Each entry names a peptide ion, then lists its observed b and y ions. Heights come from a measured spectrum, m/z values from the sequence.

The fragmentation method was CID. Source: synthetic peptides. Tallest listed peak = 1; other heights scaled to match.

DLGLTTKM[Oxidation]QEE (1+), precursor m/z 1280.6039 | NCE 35
1165.5769|1.000 "y10";1133.5507|0.870 "b10";1052.4928|0.480 "y9";876.4495|0.390 "b8";1004.5081|0.390 "b9"
882.3873|0.320 "y7";781.3397|0.280 "y6";680.2920|0.220 "y5";729.4141|0.200 "b7";601.3192|0.140 "b6"
995.4714|0.090 "y8";500.2715|0.070 "b5";552.1970|0.070 "y4";399.2238|0.020 "b4";405.1616|0.020 "y3"

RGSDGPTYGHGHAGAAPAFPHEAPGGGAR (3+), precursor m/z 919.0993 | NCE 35
746.8375|1.000 "b16²⁺";1263.6229|0.890 "y13";1170.5544|0.860 "y25²⁺";948.4646|0.700 "y10";711.3189|0.520 "b15²⁺"
416.1888|0.450 "b4";904.4166|0.350 "b19²⁺";611.7711|0.250 "b12²⁺";675.8004|0.240 "b14²⁺";585.3104|0.220 "y7"
1121.5123|0.210 "b23²⁺";647.2896|0.200 "b13²⁺";1085.4760|0.200 "b11";514.2732|0.180 "y6";632.3151|0.180 "y13²⁺"
830.8824|0.150 "b18²⁺";1028.4545|0.150 "b10";1334.6600|0.150 "y14";1462.7186|0.140 "y16";1095.5330|0.120 "y11"
864.4217|0.110 "y19²⁺";891.3955|0.110 "b9";417.2205|0.100 "y5";714.3529|0.100 "y8";1492.6676|0.090 "b16"
667.8336|0.080 "y14²⁺";703.3522|0.080 "y15²⁺";835.9109|0.080 "y18²⁺";851.4119|0.080 "y9";834.3741|0.070 "b8"
426.2096|0.060 "y9²⁺";731.8629|0.060 "y16²⁺";767.3815|0.060 "y17²⁺";1021.4724|0.060 "b21²⁺";1222.5348|0.060 "b12"
1533.7557|0.060 "y17";474.7359|0.050 "y10²⁺";961.4619|0.050 "y21²⁺";1166.5702|0.050 "y12";1291.0894|0.050 "b28²⁺"
543.2416|0.040 "b11²⁺";952.9430|0.040 "b20²⁺";1405.6971|0.040 "y15";548.2701|0.030 "y11²⁺";795.3638|0.030 "b17²⁺"
1142.0437|0.030 "y24²⁺";1293.5719|0.030 "b13";1807.8259|0.030 "b19";570.2631|0.020 "b6";671.3107|0.020 "b7"
1042.9935|0.020 "y22²⁺";1227.0602|0.020 "b26²⁺";1228.0680|0.020 "y26²⁺";1300.0947|0.020 "y28²⁺";1421.6305|0.020 "b15"
301.1619|0.010 "b3";446.2014|0.010 "b9²⁺";473.2103|0.010 "b5";932.9511|0.010 "y20²⁺";1093.5173|0.010 "y23²⁺"
1198.5494|0.010 "b25²⁺";1255.5708|0.010 "b27²⁺";1660.7574|0.010 "b18";1670.8146|0.010 "y18"

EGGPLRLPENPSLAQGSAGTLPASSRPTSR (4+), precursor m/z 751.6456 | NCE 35
723.4148|1.000 "b7";615.3335|0.965 "y12²⁺";822.4266|0.895 "y17²⁺";786.9081|0.790 "y16²⁺";722.8788|0.702 "y15²⁺"
680.8646|0.649 "b13²⁺";716.3832|0.579 "b14²⁺";647.6765|0.544 "y20³⁺";971.0110|0.474 "y20²⁺";966.9923|0.404 "b20²⁺"
780.4125|0.351 "b15²⁺";650.8521|0.316 "y13²⁺";694.3680|0.298 "y14²⁺";887.9578|0.281 "b18²⁺";685.6908|0.228 "y21³⁺"
878.9686|0.228 "y18²⁺";616.3525|0.193 "y5";808.9232|0.193 "b16²⁺";914.8105|0.193 "b28³⁺";852.4392|0.175 "b17²⁺"
1063.5531|0.175 "b10";949.5101|0.158 "b9";586.8228|0.140 "y11²⁺";922.4847|0.140 "y19²⁺";479.7569|0.123 "y9²⁺"
624.3226|0.123 "b12²⁺";920.8299|0.123 "y27³⁺";532.2802|0.105 "b10²⁺";848.7770|0.105 "b26³⁺";703.3846|0.088 "y6"
524.9412|0.070 "y16³⁺";536.2989|0.070 "y10²⁺";610.3307|0.070 "b6";728.7050|0.070 "y22³⁺";798.7505|0.070 "y24³⁺"
475.2587|0.053 "b9²⁺";548.6202|0.053 "y17³⁺";790.4166|0.053 "y7";820.4676|0.053 "b8";881.1279|0.053 "b27³⁺"
916.4685|0.053 "b19²⁺";943.8212|0.053 "b29³⁺";410.7374|0.035 "b8²⁺";454.2296|0.035 "b5";580.8066|0.035 "b11²⁺"
586.3149|0.035 "y18³⁺";958.5065|0.035 "y9";1023.5344|0.035 "b21²⁺";1028.0325|0.035 "y21²⁺";1272.6619|0.035 "b26²⁺"
1275.6727|0.035 "y25²⁺";341.1456|0.018 "b4";460.2514|0.018 "y4";861.4537|0.018 "y8";939.8370|0.018 "y28³⁺"
1092.5538|0.018 "y22²⁺";1229.6597|0.018 "y12";1247.6378|0.018 "b12";1360.7219|0.018 "b13";1431.7590|0.018 "b14"

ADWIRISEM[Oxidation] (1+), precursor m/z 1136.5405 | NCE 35
950.4764|1.000 "y7";971.4945|0.580 "b8";642.3358|0.070 "b5";842.4519|0.070 "b7";755.4199|0.030 "b6"
486.2347|0.020 "b4";373.1506|0.010 "b3"